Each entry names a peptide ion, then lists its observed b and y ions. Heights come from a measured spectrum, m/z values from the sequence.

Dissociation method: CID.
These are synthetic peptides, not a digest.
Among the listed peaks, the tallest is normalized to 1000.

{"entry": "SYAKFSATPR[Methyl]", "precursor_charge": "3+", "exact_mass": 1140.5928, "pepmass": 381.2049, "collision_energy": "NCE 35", "peaks": [[251.103, 160, "b(2)"], [286.187, 100, "y(2)"], [342.671, 10, "b(6)++"], [387.235, 40, "y(3)"], [410.737, 30, "y(7)++"], [428.714, 40, "b(8)++"], [446.256, 1000, "y(8)++"], [458.272, 20, "y(4)"], [527.788, 40, "y(9)++"], [692.373, 20, "y(6)"], [755.372, 10, "b(7)"]]}

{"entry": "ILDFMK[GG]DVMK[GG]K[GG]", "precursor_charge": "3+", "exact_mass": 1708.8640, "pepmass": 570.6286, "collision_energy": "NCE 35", "peaks": [[227.175, 140, "b(2)"], [261.156, 130, "y(1)"], [317.671, 30, "y(3)++"], [342.202, 60, "b(3)"], [367.205, 30, "y(4)++"], [424.718, 20, "y(5)++"], [431.728, 10, "b(6)++"], [489.271, 70, "b(4)"], [503.294, 220, "y(2)"], [538.776, 70, "b(8)++"], [545.787, 120, "y(6)++"], [604.296, 30, "b(9)++"], [611.308, 100, "y(7)++"], [620.311, 80, "b(5)"], [634.334, 340, "y(3)"], [684.842, 240, "y(8)++"], [725.365, 150, "b(10)++"], [733.403, 130, "y(4)"], [742.355, 1000, "y(9)++"], [798.897, 240, "y(10)++"], [848.429, 40, "y(5)"], [862.449, 20, "b(6)"], [977.476, 30, "b(7)"], [1076.544, 20, "b(8)"]]}

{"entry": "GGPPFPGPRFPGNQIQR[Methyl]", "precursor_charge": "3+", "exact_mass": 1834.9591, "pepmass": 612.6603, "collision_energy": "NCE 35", "peaks": [[212.103, 23, "b(3)"], [413.730, 23, "y(7)++"], [456.224, 296, "b(5)"], [505.764, 45, "b(10)++"], [553.277, 23, "b(6)"], [582.801, 23, "b(12)++"], [642.352, 45, "y(11)++"], [690.878, 1000, "y(12)++"], [703.852, 23, "b(14)++"], [764.413, 91, "y(13)++"], [812.939, 728, "y(14)++"], [826.453, 23, "y(7)"], [861.465, 23, "y(15)++"]]}

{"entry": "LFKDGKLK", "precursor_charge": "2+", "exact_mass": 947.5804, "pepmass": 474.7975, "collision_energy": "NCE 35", "peaks": [[147.113, 50, "y(1)"], [260.197, 60, "y(2)"], [261.160, 190, "b(2)"], [281.155, 10, "b(5)++"], [345.203, 430, "b(6)++"], [388.292, 20, "y(3)"], [389.255, 40, "b(3)"], [401.745, 30, "b(7)++"], [418.255, 510, "y(7)++"], [445.313, 250, "y(4)"], [504.282, 170, "b(4)"], [560.340, 660, "y(5)"], [561.303, 170, "b(5)"], [688.435, 1000, "y(6)"], [689.398, 450, "b(6)"], [802.482, 210, "b(7)"], [835.504, 100, "y(7)"]]}

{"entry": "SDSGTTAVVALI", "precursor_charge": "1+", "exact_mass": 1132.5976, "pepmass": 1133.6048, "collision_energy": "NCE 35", "peaks": [[514.360, 10, "y(5)"], [620.252, 20, "b(7)"], [686.445, 10, "y(7)"], [719.321, 90, "b(8)"], [818.389, 160, "b(9)"], [844.514, 50, "y(9)"], [889.426, 310, "b(10)"], [931.546, 50, "y(10)"], [1002.510, 1000, "b(11)"]]}